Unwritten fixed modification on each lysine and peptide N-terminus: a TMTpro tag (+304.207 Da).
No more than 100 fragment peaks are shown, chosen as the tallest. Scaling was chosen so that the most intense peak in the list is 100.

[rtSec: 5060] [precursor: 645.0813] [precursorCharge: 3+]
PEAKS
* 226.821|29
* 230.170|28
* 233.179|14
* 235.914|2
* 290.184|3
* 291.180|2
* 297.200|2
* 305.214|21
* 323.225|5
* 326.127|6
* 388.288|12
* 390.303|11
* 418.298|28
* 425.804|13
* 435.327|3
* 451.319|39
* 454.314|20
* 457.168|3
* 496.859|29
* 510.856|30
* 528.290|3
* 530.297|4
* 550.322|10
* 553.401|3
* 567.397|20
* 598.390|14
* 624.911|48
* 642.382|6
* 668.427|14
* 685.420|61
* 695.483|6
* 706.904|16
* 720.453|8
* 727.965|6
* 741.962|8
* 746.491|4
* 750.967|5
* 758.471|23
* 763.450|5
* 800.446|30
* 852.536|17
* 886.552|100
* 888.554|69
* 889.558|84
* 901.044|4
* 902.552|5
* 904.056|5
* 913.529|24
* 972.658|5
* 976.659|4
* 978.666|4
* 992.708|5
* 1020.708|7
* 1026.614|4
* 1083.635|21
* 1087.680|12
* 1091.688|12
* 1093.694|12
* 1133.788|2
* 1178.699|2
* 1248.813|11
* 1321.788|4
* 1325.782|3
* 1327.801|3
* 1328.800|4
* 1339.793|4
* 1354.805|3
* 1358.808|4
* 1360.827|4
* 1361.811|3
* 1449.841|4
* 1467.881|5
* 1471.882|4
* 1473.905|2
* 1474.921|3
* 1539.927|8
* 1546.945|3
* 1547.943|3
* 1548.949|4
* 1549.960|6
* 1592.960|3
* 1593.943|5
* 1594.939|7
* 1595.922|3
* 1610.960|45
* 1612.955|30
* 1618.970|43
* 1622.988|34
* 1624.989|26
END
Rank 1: LKGILDSFK (confidence 99%)
Modified residues: only the fixed ones
Formula: C72[13C]21H156N14[15N]6O22
Monoisotopic mass: 1932.2230 Da
Precursor error: -0.5 ppm
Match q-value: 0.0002
Peak labels:
291.180 → y2-NH3²⁺
305.214 → whole tag
390.303 → a1
418.298 → b1
425.804 → b2²⁺
451.319 → y1
454.314 → b3²⁺
510.856 → b4²⁺
567.397 → b5²⁺
598.390 → y2
624.911 → b6²⁺
668.427 → b7²⁺
685.420 → y3
741.962 → b8²⁺
758.471 → y8²⁺
800.446 → y4
913.529 → y5
992.708 → a4
1020.708 → b4
1026.614 → y6
1083.635 → y7
1133.788 → b5
1248.813 → b6

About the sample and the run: Peptides were produced with trypsin as the protease. Spectrometer: Orbitrap Fusion Lumos.